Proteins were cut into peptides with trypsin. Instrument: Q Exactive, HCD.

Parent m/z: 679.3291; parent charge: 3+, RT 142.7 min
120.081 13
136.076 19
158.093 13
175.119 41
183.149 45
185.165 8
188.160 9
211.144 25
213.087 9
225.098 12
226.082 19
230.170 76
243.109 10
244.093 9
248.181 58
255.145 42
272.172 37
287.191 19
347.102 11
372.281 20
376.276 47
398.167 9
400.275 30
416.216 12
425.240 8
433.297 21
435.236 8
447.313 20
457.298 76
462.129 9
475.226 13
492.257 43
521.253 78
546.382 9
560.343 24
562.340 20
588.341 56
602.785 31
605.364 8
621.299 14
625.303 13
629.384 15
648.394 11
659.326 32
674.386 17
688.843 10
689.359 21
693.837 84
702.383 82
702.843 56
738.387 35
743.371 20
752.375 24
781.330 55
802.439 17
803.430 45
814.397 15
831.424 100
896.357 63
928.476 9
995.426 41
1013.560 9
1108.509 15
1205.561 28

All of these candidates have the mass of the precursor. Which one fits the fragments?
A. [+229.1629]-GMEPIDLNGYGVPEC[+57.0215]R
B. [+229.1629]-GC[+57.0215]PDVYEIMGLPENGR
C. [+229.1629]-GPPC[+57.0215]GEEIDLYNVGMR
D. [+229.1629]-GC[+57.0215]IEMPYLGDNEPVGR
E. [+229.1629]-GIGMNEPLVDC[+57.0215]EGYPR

Final answer: E, [+229.1629]-GIGMNEPLVDC[+57.0215]EGYPR. Count of matched b and y ions: 2 for A, 3 for B, 2 for C, 3 for D and 17 for E.

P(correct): 99%
Annotated peaks: 136.076 (immonium Y), 158.093 (y1-NH3), 175.119 (y1), 183.149 (int. PL-CO), 211.144 (int. PL), 226.082 (int. NE-H2O), 230.170 (whole tag), 244.093 (int. NE), 255.145 (y2-NH3), 272.172 (y2), 287.191 (b1), 347.102 (int. C[+57.0215]EG), 372.281 (a2), 400.275 (b2), 425.240 (int. PLVD), 435.236 (y3), 457.298 (b3), 462.129 (int. DC[+57.0215]EG), 475.226 (y4-NH3), 492.257 (y4), 560.343 (a4), 588.341 (b4), 621.299 (y5), 674.386 (a5), 702.383 (b5), 781.330 (y6), 803.430 (a6), 814.397 (b6-NH3), 831.424 (b6), 896.357 (y7), 928.476 (b7), 995.426 (y8), 1108.509 (y9), 1205.561 (y10)